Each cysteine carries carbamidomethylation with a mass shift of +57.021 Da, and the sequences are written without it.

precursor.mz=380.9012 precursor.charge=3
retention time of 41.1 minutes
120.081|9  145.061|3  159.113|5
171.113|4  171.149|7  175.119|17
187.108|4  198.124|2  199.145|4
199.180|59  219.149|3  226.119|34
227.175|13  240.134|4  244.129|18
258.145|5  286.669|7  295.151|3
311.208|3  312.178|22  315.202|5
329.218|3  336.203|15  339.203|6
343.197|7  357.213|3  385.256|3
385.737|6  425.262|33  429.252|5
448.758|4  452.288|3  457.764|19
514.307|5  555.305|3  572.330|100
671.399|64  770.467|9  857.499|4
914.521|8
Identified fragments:
175.119  y1 +R
312.178  y2 +H
425.262  y3 +I
572.330  y4 +F
286.669  y4^2
671.399  y5 +V
336.203  y5^2
770.467  y6 +V
385.737  y6^2
857.499  y7 +S
429.252  y7^2
914.521  y8 +G
457.764  y8^2
514.307  y9^2 +L
227.175  b2 +LL
295.151  y2-17
555.305  y4-17
448.758  y8-18^2
452.288  b5-18
199.180  a2
145.061  int. GS
159.113  int. SV-28
171.113  int. LG
171.149  int. VV-28
187.108  int. SV
199.145  int. VV
226.119  int. GSV-18
240.134  int. LGS-18
244.129  int. GSV
258.145  int. LGS
343.197  int. GSVV
357.213  int. LGSV
120.081  immonium F
Best candidate: LLGSVVFIHR [near certain, 99%]
PTMs: none; Cleavages seen: 9 of 9; Residues the ladder does not order: none

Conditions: Fragmentation: HCD. Sample: chemically synthesised peptides.